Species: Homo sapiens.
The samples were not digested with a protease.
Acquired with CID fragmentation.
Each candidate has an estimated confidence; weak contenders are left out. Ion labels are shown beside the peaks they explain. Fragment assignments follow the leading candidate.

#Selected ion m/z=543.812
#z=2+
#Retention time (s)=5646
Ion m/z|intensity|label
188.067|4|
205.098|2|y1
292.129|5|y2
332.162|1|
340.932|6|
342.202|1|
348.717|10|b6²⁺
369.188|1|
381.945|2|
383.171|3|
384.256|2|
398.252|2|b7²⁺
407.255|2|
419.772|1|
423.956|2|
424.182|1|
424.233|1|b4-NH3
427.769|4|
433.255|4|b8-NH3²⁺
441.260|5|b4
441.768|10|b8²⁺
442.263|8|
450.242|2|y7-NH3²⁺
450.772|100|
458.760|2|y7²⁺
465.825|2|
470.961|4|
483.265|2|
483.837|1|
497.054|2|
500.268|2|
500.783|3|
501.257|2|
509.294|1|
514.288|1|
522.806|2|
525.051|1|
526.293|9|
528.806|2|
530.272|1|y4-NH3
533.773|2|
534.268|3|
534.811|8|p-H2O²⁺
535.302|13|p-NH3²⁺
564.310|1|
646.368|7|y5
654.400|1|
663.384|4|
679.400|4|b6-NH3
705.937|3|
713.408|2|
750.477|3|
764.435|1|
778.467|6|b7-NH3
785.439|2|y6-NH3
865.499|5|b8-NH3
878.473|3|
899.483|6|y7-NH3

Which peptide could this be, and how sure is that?
GINRVRVSW
P(correct): 0.99
Could also be: none

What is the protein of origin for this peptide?
Glutamate-rich WD repeat-containing protein 1 (GRWD1, Q9BQ67), residues 151 to 159.

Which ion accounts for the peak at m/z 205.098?
Identity of m/z 205.098: y1 - the last residue (W), charge 1+.

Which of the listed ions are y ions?
y1, y2, y5 and y7.

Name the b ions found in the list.
b4, b6, b7 and b8.